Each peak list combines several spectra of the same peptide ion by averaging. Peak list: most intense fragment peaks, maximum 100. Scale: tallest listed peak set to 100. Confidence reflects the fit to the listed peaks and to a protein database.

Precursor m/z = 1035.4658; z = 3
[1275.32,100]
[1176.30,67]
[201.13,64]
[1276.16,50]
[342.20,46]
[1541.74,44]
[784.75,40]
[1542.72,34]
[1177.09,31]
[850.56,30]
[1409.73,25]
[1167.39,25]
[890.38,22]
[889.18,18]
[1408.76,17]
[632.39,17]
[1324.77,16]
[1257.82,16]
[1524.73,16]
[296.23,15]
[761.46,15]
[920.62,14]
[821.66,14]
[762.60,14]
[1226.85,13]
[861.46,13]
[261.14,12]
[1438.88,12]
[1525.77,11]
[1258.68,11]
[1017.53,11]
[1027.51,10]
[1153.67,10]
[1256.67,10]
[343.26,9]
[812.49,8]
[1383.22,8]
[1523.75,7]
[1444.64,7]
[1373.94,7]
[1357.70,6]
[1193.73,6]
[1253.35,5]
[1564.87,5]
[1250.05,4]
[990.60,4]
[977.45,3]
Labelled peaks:
* 261.14 = y2 +NK
* 632.39 = y5 +NEQ
* 761.46 = y6 +E
* 890.38 = y7 +E
* 1027.51 = y8 +H
* 1256.67 = y10 +DN
* 1357.70 = y11 +T
* 1444.64 = y12 +S
* 1541.74 = y13 +P
* 1176.30 = y20^2
* 784.75 = y20^3
* 1226.85 = y21^2 +T
* 1275.32 = y22^2 +P
* 850.56 = y22^3
* 889.18 = y23^3 +D
* 1438.88 = y25^2 +IV
* 342.20 = b3 +EVI
* 1523.75 = y13-H2O
* 1524.73 = y13-NH3
* 1373.94 = y24-NH3^2
* 201.13 = a2
* 1525.77 = y13-NH3 iso1
* 1542.72 = y13 iso1
Plausible peptides:
1) EVIVDPTPHEANNFPSTDNHEENEQNK | near certain
Mods: none
Monoisotopic mass: 3103.3755 Da
Explained intensity: 64%
Bonds covered: 15 of 26
Order not fixed by the main ion series: E1-V2, P8-F14, D18-N19, N23-Q25, N26-K27

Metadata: Sample from Zea mays. Fragment ions were generated by HCD. Expect fragment mass errors of up to 0.5 m/z.